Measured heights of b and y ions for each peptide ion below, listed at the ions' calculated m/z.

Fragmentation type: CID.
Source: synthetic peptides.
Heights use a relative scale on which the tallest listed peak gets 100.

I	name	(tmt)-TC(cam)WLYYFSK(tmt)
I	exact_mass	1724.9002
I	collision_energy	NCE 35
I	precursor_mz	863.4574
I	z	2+
mass,Abund %,Annotation
331.218,15,b1+
376.276,29,y1+
463.308,47,y2+
491.249,27,b2+
610.376,64,y3+
618.337,8,y7++
677.328,51,b3+
773.440,82,y4+
790.412,85,b4+
936.503,100,y5+
953.475,64,b5+
1049.587,64,y6+
1116.539,49,b6+
1235.666,47,y7+
1263.607,27,b7+
1350.639,23,b8+
1395.697,30,y8+

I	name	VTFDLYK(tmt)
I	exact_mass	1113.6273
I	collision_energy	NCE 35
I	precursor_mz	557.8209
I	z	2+
mass,Abund %,Annotation
201.123,4,b2+
376.276,74,y1+
457.763,26,y5++
463.219,11,b4+
508.287,4,y6++
539.339,100,y2+
576.303,20,b5+
652.423,14,y3+
739.366,19,b6+
767.450,10,y4+
914.518,9,y5+

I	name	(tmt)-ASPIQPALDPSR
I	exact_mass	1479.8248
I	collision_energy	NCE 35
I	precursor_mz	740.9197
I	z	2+
mass,Abund %,Annotation
301.207,5,b1+
359.204,75,y3+
388.239,9,b2+
474.231,1,y4+
598.376,5,b4+
726.435,23,b5+
755.405,10,y7+
823.488,1,b6+
883.463,2,y8+
894.525,3,b7+
996.547,1,y9+
1007.609,6,b8+
1093.600,14,y10+
1122.636,100,b9+
1180.632,8,y11+
1306.720,2,b11+